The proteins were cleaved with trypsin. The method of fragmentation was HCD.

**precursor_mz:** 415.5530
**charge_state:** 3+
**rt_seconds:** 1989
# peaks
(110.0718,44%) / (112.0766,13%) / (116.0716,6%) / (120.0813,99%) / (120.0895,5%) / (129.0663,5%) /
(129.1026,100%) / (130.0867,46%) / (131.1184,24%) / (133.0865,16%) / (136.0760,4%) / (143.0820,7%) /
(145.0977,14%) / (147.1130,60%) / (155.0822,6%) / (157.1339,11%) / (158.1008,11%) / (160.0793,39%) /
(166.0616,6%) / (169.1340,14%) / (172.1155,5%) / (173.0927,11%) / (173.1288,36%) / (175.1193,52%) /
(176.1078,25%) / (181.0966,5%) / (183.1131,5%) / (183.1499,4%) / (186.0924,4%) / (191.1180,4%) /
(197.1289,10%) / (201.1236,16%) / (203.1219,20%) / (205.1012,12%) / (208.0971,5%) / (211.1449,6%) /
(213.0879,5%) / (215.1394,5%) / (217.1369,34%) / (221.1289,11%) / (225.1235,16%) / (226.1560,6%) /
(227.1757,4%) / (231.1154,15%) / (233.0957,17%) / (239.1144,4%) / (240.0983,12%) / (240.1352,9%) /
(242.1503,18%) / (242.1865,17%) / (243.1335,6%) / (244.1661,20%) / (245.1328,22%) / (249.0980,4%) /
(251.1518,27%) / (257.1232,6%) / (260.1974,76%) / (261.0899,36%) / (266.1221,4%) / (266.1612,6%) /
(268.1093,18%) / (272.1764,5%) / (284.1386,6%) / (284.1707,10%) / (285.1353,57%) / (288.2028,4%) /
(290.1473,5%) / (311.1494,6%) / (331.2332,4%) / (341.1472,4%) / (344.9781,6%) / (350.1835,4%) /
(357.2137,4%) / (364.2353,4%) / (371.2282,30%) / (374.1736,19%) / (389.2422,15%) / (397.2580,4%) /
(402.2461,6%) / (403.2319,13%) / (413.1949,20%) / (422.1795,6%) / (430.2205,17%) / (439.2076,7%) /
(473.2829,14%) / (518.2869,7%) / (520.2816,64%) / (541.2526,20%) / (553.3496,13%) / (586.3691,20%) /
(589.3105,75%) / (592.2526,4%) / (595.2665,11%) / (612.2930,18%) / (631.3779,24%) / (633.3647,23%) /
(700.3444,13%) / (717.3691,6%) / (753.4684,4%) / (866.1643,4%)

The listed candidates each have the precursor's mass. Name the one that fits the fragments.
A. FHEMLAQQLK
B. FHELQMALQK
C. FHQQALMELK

The answer is C. b and y ions that find a matching peak: 3 for A, 2 for B and 9 for C.

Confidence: 99%
Fragment matches:
  129.10 y(1)-H2O
  120.08 F immonium
  260.20 y(2)
  520.28 y(4)
  147.11 y(1)
  285.14 b(2)
  130.09 y(1)-NH3
  110.07 H immonium
  371.23 y(3)-H2O
  633.36 y(5)
  413.19 b(3)
  541.25 b(4)
  374.17 internal LME
  612.29 b(5)
  242.19 y(2)-H2O
  389.24 y(3)
  595.27 b(5)-NH3